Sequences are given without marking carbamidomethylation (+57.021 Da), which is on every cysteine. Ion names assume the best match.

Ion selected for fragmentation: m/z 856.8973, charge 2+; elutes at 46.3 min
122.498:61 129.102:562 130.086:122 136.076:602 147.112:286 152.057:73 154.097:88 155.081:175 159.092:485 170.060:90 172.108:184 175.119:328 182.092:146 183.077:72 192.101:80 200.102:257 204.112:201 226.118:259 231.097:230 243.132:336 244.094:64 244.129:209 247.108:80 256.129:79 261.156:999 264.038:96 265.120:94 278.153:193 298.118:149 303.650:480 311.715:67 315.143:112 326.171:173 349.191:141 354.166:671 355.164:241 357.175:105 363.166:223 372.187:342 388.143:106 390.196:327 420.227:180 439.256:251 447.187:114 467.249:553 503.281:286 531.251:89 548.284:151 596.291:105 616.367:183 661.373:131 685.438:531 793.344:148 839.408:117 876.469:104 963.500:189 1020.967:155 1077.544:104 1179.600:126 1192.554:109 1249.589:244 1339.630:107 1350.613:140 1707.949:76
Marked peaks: 147.112 is y1+, 278.153 is y2+, 349.191 is y3+, 420.227 is y4+, 548.284 is y5+, 661.373 is y6+, 876.469 is y8+, 963.500 is y9+, 1077.544 is y10+, 1192.554 is y11+, 1249.589 is y12+, 1350.613 is y13+, 200.102 is b2+, 363.166 is b3+, 129.102 is y1-H2O+, 130.086 is y1-NH3+, 531.251 is y5-NH3+, 182.092 is b2-H2O+, 183.077 is b2-NH3+, 447.187 is b4-NH3+, 172.108 is a2+, 388.143 is internal TGN[Deamidated]N, 136.076 is immonium Y
Call: QAYTGN[Deamidated]NSSQIQAAMK (probable, 90%) / QAYTGNN[Deamidated]SSQIQAAMK (outside chance, 5%)
The fragments leave the site open.
Mods: deamidation on N6; Chemical formula: C70H113N21O27S; Calculated monoisotopic mass: 1711.7835 Da; Error: -2.0 ppm; Bond coverage: 13 of 15; Measured neutral mass: 1711.780 Da; Order not fixed by the main ion series: Q1-A2, S9-Q10

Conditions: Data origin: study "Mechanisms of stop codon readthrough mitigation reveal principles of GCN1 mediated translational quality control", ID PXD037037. The study covers Caenorhabditis elegans and Homo sapiens. The protein sample was treated with trypsin for digestion. Fragmentation by HCD; spectra measured on Q Exactive HF.